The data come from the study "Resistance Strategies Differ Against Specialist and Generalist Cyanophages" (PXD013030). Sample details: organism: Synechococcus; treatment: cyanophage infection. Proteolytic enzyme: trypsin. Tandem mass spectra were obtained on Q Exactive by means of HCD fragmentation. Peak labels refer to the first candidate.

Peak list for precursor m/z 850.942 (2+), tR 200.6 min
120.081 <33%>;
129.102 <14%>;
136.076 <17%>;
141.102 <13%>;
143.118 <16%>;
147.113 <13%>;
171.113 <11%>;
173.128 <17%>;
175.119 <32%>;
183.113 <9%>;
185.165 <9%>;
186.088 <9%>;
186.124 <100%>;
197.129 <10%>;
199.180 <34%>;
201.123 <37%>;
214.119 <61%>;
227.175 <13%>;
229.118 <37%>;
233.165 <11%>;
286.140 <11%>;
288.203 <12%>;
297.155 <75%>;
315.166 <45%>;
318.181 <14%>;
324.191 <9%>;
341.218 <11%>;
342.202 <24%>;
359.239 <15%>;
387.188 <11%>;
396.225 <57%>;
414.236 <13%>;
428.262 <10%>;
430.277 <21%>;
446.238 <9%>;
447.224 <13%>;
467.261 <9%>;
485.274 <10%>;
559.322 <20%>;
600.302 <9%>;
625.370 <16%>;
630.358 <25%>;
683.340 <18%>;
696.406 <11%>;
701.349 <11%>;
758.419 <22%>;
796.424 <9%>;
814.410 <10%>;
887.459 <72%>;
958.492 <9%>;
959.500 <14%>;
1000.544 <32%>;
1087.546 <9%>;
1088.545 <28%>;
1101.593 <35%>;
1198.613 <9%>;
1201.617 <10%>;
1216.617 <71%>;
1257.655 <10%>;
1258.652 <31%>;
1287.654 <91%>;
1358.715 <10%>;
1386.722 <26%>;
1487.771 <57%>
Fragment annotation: [(175.119, "y1 +R"), (288.203, "y2 +I"), (359.239, "y3 +A"), (430.277, "y4 +A"), (559.322, "y5 +E"), (630.358, "y6 +A"), (758.419, "y7 +Q"), (887.459, "y8 +E"), (1000.544, "y9 +I"), (1101.593, "y10 +T"), (1216.617, "y11 +D"), (1287.654, "y12 +A"), (1386.722, "y13 +V"), (1487.771, "y14 +T"), (214.119, "b2 +[Carbamidomethyl]-GV"), (315.166, "b3 +T"), (414.236, "b4 +V"), (485.274, "b5 +A"), (600.302, "b6 +D"), (701.349, "b7 +T"), (1198.613, "y11-H2O"), (297.155, "b3-H2O"), (396.225, "b4-H2O"), (467.261, "b5-H2O"), (683.340, "b7-H2O"), (796.424, "b8-H2O"), (186.124, "a2"), (143.118, "VA-CO internal"), (171.113, "VA internal"), (173.128, "VT-CO internal"), (183.113, "VT-H2O internal"), (201.123, "VT internal"), (286.140, "VAD internal"), (387.188, "TVAD internal")]
Interpretation: [Carbamidomethyl]-GVTVADTIEQAEAAIR (leaning, 70%)
Precursor neutral mass: 1699.869 Da